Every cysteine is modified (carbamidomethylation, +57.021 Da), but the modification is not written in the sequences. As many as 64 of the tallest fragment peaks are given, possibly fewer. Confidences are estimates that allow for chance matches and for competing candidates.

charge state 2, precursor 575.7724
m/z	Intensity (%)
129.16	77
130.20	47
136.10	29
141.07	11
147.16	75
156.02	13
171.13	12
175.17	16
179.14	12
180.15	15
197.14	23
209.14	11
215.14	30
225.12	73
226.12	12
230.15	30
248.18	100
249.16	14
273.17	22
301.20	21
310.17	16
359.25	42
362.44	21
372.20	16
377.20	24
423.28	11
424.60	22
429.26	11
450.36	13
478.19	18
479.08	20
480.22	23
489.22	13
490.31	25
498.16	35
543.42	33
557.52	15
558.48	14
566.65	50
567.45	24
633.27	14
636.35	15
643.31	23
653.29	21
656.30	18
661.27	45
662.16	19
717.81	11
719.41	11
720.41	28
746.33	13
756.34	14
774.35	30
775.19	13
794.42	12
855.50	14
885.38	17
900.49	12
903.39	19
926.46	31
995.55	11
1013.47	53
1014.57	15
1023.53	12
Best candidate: HSASDYLETK
Conf.: 0.99
Alternative assignments: none
PTMs: none | Formula: C49H75N13O19 | Calculated monoisotopic mass: 1149.5302 Da | Precursor mass error: +0.0 ppm | Intensity explained: 62% | Source protein: Putative S-adenosyl-L-methionine-dependent methyltransferase MSMEG_1479/MSMEI_1443 (MSMEG_1479, A0QSH3) | Protein positions: 254-263 | Observed mass: 1149.530 Da | Order not fixed by the main ion series: S4-D5
Assignments:
ion	m/z
y(1)-18	129.16
Imm-Y	136.10
y(1)	147.16
a(2)	197.14
b(2)	225.12
y(2)-18	230.15
y(2)	248.18
y(3)-18	359.25
y(3)	377.20
b(5)-18	480.22
y(4)	490.31
b(5)	498.16
precursor-18^2+	566.65
a(6)	633.27
y(5)-17	636.35
b(6)-18	643.31
y(5)	653.29
b(6)	661.27
b(6) isotope	662.16
a(7)	746.33
b(7)-18	756.34
b(7)	774.35
b(7) isotope	775.19
y(7)	855.50
b(8)-18	885.38
b(8)	903.39
y(8)	926.46
y(9)	1013.47
y(9) isotope	1014.57

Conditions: Species: Mycolicibacterium smegmatis. Sample details: material: whole cells; medium: Middlebrook 7H9; time: mid-exponential phase (OD600 0.8); genotype: nagA deletion mutant. The proteins were cleaved with trypsin. Spectra were acquired on Orbitrap Fusion. Fragment m/z values are accurate only to about 0.5.